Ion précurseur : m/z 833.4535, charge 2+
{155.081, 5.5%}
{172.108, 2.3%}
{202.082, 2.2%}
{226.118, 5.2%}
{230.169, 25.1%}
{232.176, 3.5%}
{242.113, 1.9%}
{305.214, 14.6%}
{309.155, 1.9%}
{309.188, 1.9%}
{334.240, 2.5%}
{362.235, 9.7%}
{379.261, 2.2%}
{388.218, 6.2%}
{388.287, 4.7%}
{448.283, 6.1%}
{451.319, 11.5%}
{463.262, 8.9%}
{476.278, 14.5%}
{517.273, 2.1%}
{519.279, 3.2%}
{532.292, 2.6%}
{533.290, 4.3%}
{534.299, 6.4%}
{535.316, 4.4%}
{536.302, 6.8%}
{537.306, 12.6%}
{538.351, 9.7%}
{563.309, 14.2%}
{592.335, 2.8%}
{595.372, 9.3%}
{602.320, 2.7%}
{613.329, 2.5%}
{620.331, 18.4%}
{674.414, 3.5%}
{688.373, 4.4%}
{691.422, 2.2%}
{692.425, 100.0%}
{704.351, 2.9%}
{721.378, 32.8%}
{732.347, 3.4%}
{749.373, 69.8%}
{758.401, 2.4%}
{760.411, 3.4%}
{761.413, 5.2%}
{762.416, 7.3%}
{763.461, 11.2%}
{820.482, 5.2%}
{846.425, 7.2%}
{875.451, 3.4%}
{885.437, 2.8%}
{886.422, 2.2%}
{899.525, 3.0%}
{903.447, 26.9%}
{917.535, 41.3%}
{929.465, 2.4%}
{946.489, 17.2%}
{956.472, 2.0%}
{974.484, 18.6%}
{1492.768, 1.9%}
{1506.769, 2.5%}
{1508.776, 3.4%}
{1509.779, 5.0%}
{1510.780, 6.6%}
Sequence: [TMTpro]-GNSGEPGAPGSK[TMTpro]
P(correct): 0.99
Elemental formula: C58[13C]14H118N16[15N]4O24 | Theoretical neutral mass: 1664.8979 Da | Error: -3.3 ppm | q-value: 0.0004 | Source protein: Collagen alpha-1(I) chain (COL1A1, P02452) | Taxon: Homo sapiens | Precursor neutral mass: 1664.892 Da | Stretches of unproven order: none
Matched peaks:
{155.081, 5.5%} internal PG
{172.108, 2.3%} ?
{202.082, 2.2%} internal NS
{226.118, 5.2%} internal PGA
{230.169, 25.1%} ?
{232.176, 3.5%} ?
{242.113, 1.9%} internal PGS
{305.214, 14.6%} tag ion
{309.155, 1.9%} ?
{309.188, 1.9%} ?
{334.240, 2.5%} a1
{362.235, 9.7%} b1
{379.261, 2.2%} ?
{388.218, 6.2%} ?
{388.287, 4.7%} ?
{448.283, 6.1%} a2
{451.319, 11.5%} y1
{463.262, 8.9%} ?
{476.278, 14.5%} b2
{517.273, 2.1%} ?
{519.279, 3.2%} ?
{532.292, 2.6%} ?
{533.290, 4.3%} ?
{534.299, 6.4%} ?
{535.316, 4.4%} a3
{536.302, 6.8%} ?
{537.306, 12.6%} ?
{538.351, 9.7%} y2
{563.309, 14.2%} b3
{592.335, 2.8%} a4
{595.372, 9.3%} y3
{602.320, 2.7%} b4-H2O
{613.329, 2.5%} ?
{620.331, 18.4%} b4
{674.414, 3.5%} y4-H2O
{688.373, 4.4%} ?
{691.422, 2.2%} ?
{692.425, 100.0%} y4
{704.351, 2.9%} ?
{721.378, 32.8%} a5
{732.347, 3.4%} b5-NH3
{749.373, 69.8%} b5
{758.401, 2.4%} ?
{760.411, 3.4%} ?
{761.413, 5.2%} ?
{762.416, 7.3%} ?
{763.461, 11.2%} y5
{820.482, 5.2%} y6
{846.425, 7.2%} b6
{875.451, 3.4%} a7
{885.437, 2.8%} b7-H2O
{886.422, 2.2%} b7-NH3
{899.525, 3.0%} y7-H2O
{903.447, 26.9%} b7
{917.535, 41.3%} y7
{929.465, 2.4%} ?
{946.489, 17.2%} a8
{956.472, 2.0%} b8-H2O
{974.484, 18.6%} b8
{1492.768, 1.9%} ?
{1506.769, 2.5%} ?
{1508.776, 3.4%} ?
{1509.779, 5.0%} ?
{1510.780, 6.6%} ?

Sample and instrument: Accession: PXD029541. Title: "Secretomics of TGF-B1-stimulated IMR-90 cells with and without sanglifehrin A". The material is from Homo sapiens. Sample conditions: strain: IMR-90; material: lung fibroblast culture supernatant (secretome); method: TMT multiplexed, Orbitrap Fusion Lumos; extract: tryptic peptides. The protease used was trypsin.